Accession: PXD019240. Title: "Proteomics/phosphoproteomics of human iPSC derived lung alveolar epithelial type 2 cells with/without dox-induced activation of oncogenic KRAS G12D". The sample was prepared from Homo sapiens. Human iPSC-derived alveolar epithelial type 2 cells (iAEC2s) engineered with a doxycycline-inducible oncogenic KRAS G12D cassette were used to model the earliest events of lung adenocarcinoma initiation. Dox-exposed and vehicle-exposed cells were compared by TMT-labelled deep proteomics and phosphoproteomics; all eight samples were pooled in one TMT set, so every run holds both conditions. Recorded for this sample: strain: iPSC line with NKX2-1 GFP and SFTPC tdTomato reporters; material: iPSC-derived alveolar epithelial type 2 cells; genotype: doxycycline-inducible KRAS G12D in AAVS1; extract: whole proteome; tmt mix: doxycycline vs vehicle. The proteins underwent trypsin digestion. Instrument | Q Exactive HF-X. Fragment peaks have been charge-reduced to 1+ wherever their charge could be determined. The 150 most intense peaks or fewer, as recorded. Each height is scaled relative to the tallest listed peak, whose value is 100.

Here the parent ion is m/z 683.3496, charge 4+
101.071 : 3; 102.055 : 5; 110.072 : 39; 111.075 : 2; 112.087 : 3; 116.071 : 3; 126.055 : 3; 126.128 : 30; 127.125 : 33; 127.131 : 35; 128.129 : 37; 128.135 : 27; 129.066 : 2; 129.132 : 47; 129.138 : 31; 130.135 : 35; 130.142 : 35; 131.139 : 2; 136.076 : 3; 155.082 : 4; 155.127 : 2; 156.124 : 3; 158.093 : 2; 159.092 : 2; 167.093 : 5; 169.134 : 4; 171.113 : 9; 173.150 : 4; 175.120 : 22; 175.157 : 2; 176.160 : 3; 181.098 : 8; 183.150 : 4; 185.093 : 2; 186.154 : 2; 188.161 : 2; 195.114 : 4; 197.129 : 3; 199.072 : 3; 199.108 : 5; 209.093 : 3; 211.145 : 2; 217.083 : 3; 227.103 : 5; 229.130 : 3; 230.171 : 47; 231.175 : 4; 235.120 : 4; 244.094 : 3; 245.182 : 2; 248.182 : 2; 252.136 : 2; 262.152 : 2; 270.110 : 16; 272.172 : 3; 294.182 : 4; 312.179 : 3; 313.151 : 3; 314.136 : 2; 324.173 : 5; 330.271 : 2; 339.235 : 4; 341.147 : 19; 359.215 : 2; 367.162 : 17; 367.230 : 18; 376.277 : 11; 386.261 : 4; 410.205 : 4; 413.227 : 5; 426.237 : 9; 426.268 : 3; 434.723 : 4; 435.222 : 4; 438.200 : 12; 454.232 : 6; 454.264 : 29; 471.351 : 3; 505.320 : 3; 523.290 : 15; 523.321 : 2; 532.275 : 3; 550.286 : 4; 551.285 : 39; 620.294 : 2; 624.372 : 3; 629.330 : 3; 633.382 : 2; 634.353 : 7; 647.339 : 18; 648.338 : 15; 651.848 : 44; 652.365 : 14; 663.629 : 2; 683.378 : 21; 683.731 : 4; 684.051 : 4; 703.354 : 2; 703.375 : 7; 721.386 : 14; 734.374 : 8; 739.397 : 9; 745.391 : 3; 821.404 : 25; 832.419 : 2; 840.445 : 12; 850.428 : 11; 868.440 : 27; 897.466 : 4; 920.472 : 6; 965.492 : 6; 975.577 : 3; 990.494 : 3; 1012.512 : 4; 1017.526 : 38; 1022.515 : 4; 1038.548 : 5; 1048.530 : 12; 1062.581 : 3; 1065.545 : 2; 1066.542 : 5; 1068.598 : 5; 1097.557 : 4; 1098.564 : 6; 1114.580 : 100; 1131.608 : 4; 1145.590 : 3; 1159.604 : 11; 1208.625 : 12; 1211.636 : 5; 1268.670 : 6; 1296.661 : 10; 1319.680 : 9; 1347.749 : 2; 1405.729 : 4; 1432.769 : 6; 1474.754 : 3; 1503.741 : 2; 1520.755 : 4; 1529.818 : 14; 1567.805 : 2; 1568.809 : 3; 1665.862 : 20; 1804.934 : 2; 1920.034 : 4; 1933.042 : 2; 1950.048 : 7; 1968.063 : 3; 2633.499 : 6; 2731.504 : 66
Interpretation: [TMT6plex]-HSPTSEPTPPGDALPPVSSPHTHR, 0.99
Mods: a TMT 6/10/11-plex tag on the N-terminus | Elemental formula: C116[13C]4H185N34[15N]O38 | Theoretical neutral mass: 2729.3724 Da | Precursor mass error: -1.1 ppm | Intensity explained: 71% | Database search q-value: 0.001 | Source protein: Epidermal growth factor receptor kinase substrate 8-like protein 2 (EPS8L2, Q9H6S3) | Position in protein: 462-485 | Organism: Homo sapiens | Neutral mass: 2729.369 Da | Stretches of unproven order: P3-T4, P10-A13
Ions assigned: 175.120 is y1, 312.179 is y2, 413.227 is y3, 550.286 is y4, 647.339 is y5, 324.173 is y5++, 734.374 is y6, 821.404 is y7, 920.472 is y8, 1017.526 is y9, 1114.580 is y10, 1567.805 is y15, 367.230 is b1, 454.264 is b2, 652.365 is b4, 739.397 is b5, 868.440 is b6, 434.723 is b6++, 965.492 is b7, 1066.542 is b8, 1503.741 is b13, 158.093 is y1-NH3, 532.275 is y4-H2O, 629.330 is y5-H2O, 1097.557 is y10-NH3, 634.353 is b4-H2O, 721.386 is b5-H2O, 850.428 is b6-H2O, 1048.530 is b8-H2O, 1145.590 is b9-H2O, 339.235 is a1, 426.268 is a2, 523.321 is a3, 624.372 is a4, 840.445 is a6, 1038.548 is a8, 155.082 is int. PG, 169.134 is int. PV-CO, 171.113 is int. PT-CO, 181.098 is int. PT-H2O, 183.150 is int. LP-CO, 185.093 is int. SP, 195.114 is int. PP, 197.129 is int. PV, 199.072 is int. SE-H2O, 199.108 is int. PT, 209.093 is int. EP-H2O, 211.145 is int. LP, 217.083 is int. SE, 227.103 is int. EP, 235.120 is int. PH, 244.094 is int. GDA, 252.136 is int. PPG, 270.110 is int. PGD, 294.182 is int. PPV, 314.136 is int. SEP, 341.147 is int. PGDA, 367.162 is int. PPGD, 438.200 is int. PPGDA, 454.232 is int. PGDAL, 551.285 is int. PPGDAL, 102.055 is imm(E), 110.072 is imm(H), 112.087 is imm(R-NH3), 230.171 is whole tag, 126.128 is reporter, 127.125 is reporter, 127.131 is reporter, 128.129 is reporter, 128.135 is reporter, 129.132 is reporter, 129.138 is reporter, 130.135 is reporter, 130.142 is reporter, 131.139 is reporter, 111.075 is imm(H) isotope, 231.175 is whole tag isotope, 435.222 is b6++ isotope, 648.338 is y5 isotope, 1568.809 is y15 isotope